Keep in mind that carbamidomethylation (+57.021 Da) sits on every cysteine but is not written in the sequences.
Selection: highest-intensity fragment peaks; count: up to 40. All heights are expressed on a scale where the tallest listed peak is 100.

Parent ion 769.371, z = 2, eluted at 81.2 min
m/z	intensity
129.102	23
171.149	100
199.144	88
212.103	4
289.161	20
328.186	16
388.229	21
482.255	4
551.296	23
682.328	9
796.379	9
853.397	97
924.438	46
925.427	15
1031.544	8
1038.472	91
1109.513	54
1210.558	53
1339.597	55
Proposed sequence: VVETANAGNMYVNR - secure
Modifications: none | Formula: C64H104N20O22S | Intensity explained: 93% | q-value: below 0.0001 | Protein match: Bifunctional protein PutA (putA, Q88D80) | Species: Pseudomonas putida
Fragment ions: 171.149 [a2]; 853.397 [y7]; 1038.472 [y9]; 199.144 [b2]; 1339.597 [y12]; 1109.513 [y10]; 1210.558 [y11]; 924.438 [y8]; 551.296 [y4]; 388.229 [y3]; 289.161 [y2]; 328.186 [b3]; 682.328 [y5]; 796.379 [y6]; 482.255 [b5-H2O]

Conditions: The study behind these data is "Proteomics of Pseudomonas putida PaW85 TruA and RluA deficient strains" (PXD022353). Species: Pseudomonas putida KT2440. Sample conditions: strain: PaW85 (KT2440 isogenic); material: whole cells; genotype: rluA deletion; medium: M9 glucose + casamino acids; time: mid-log phase. Digested with trypsin. Tandem mass spectra were obtained on LTQ Orbitrap XL.